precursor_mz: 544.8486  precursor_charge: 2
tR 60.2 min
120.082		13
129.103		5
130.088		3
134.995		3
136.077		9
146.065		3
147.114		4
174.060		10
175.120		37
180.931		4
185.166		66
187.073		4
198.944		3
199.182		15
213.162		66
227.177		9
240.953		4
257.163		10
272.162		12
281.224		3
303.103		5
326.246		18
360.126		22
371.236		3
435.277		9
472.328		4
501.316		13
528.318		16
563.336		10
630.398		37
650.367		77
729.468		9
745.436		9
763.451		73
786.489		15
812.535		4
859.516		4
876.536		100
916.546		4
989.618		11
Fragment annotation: 175.12 y1, 435.28 y3, 563.34 y4, 650.37 y5, 763.45 y6, 876.54 y7, 989.62 y8, 213.16 b2, 326.25 b3, 745.44 y6-H2O, 859.52 y7-NH3, 185.17 a2, 199.18 int LL-CO, 227.18 int LL, 120.08 imm F
Top hit: VLLLSQFIR [0.99]
Precursor mass error: +6.7 ppm
Explained intensity: 71%
Backbone bonds with an ion: 7 of 8
Protein: Large ribosomal subunit protein mL66 (MRPS18A, Q9NVS2)
Protein positions: 86-94
Stretches of unproven order: F7-I8

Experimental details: Sample from Homo sapiens. Fragmentation used: HCD.